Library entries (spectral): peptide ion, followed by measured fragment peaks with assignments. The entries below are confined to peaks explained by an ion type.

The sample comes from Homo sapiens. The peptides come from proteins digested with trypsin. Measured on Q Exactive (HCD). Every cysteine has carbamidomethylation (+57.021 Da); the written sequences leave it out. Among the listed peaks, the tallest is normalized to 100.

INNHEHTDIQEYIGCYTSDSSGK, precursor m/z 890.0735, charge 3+
1061.434(100) y10
666.311(79) b11++
747.843(37) b12++
601.785(33) b10++
1174.527(30) y11
844.389(22) y8
1074.522(21) b9
481.213(21) b8++
681.313(19) y7
1337.564(16) y12
1004.399(15) y9
961.421(15) b8
580.268(13) y6
1331.629(12) b11
1466.611(12) y13
657.792(12) b11-NH3++
378.205(10) y4
1202.563(9) b10
663.302(9) y7-H2O
739.339(9) b12-NH3++
745.345(9) b6
537.762(8) b9++
846.410(8) b7
1494.674(8) b12
493.233(6) y5
258.110(6) int. QE
804.382(5) b13++
Confidence: confident

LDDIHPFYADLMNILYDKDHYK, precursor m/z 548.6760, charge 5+
1187.552(100) b10
594.274(73) b10++
541.278(53) y8++
968.463(50) y7
200.142(50) int. NI-CO
654.848(41) y10++
1081.540(33) y8
228.135(28) int. NI
805.388(27) y6
484.733(26) y7++
201.127(22) a2
447.243(19) y3
646.328(19) y10-NH3++
720.370(19) y11++
229.120(17) b2
310.181(17) y2
246.093(16) int. MN
711.848(16) y11-NH3++
597.814(13) y9++
1300.614(12) b11
838.404(10) b7
1001.473(10) b8
645.833(10) y10-H2O++
1072.509(9) b9
481.208(8) int. DDIH
403.201(7) y6++
Confidence: confident

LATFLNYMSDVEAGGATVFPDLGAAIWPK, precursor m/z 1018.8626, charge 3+
1067.600(100) y10
1214.678(88) y11
430.250(27) y3
244.168(26) y2
1313.743(20) y12
1156.555(16) b10
855.521(16) y8
742.434(15) y7
534.306(15) y10++
806.418(14) b7-NH3
823.438(13) b7
607.841(13) y11++
1255.621(13) b11
525.275(13) int. PDLGAA
970.550(11) y9
1384.674(11) b12
954.483(10) b8
643.350(9) b6-NH3
433.254(9) b4
660.385(9) b6
546.337(8) b5
614.374(8) y5
286.181(7) b3
213.088(7) int. PD
937.464(7) b8-NH3
415.241(7) b4-H2O
543.339(7) y4
936.480(6) b8-H2O
268.168(6) b3-H2O
1238.609(6) b11-NH3
229.123(6) int. VE
Confidence: confident